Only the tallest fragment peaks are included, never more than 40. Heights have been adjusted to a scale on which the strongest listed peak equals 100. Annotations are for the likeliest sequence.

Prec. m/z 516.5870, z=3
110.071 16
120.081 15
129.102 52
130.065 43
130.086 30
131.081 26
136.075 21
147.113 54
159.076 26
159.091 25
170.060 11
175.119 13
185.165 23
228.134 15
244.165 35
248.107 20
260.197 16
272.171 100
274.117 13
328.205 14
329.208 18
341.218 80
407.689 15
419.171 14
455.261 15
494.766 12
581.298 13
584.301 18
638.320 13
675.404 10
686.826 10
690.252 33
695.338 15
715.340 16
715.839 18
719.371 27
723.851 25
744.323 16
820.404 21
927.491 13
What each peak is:
- 110.071: immonium H
- 120.081: immonium F
- 129.102: y1-H2O
- 130.086: y1-NH3
- 131.081: a2
- 147.113: y1
- 159.076: b2
- 260.197: y2
- 581.298: y10 2+
- 638.320: y11 2+
- 675.404: y6
- 686.826: y12-NH3 2+
- 695.338: y12 2+
- 715.340: y13-NH3 2+
- 715.839: y13-NH3 2+ isotope
- 723.851: y13 2+
- 927.491: y8
Match: TGNNSFDHNSLTLK [0.99]
Chemical formula: C65H102N20O24
Intensity explained: 38%
Backbone bonds with an ion: 8 of 13

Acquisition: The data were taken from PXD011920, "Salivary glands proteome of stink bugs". Protease for the digest: trypsin. Tandem mass spectra were obtained on Q Exactive Plus.